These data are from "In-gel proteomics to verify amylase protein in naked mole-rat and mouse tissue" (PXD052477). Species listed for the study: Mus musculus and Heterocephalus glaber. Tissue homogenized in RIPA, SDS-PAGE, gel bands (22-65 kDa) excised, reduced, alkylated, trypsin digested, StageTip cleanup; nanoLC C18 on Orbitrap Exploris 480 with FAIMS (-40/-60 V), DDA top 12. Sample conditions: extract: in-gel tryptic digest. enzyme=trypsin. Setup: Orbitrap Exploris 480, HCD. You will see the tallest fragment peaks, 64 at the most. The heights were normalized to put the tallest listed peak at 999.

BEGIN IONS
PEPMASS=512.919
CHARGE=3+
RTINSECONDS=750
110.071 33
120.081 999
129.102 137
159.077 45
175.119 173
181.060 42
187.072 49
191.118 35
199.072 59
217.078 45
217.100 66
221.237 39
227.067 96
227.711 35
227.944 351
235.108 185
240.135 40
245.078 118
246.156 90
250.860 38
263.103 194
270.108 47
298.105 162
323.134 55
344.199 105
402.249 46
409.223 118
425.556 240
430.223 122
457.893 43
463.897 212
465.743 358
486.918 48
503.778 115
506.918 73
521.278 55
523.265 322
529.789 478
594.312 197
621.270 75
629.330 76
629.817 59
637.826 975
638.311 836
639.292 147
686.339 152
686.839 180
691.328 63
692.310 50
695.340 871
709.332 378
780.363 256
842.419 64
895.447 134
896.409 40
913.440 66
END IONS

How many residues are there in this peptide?
A total of 13 residues.

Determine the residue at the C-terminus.
Residue: arginine (R).

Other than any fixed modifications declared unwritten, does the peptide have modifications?
No, nothing to report.

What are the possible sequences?
FDSEKAGDREVQR, probability 99%

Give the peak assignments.
Imm-F at 120.081; y11++ at 637.826; y12++ at 695.340; y9++ at 529.789; y8++ at 465.743; y11+++ at 425.556; y12+++ at 463.897; y10++ at 594.312; b2 at 263.103; a2 at 235.108; y12-H2O++ isotope at 686.839; y1 at 175.119; y12-H2O++ at 686.339; y7++ at 430.223; y5++ at 344.199; parent-H2O+++ at 506.918; y7-NH3 at 842.419; y9-NH3++ at 521.278; y3 at 402.249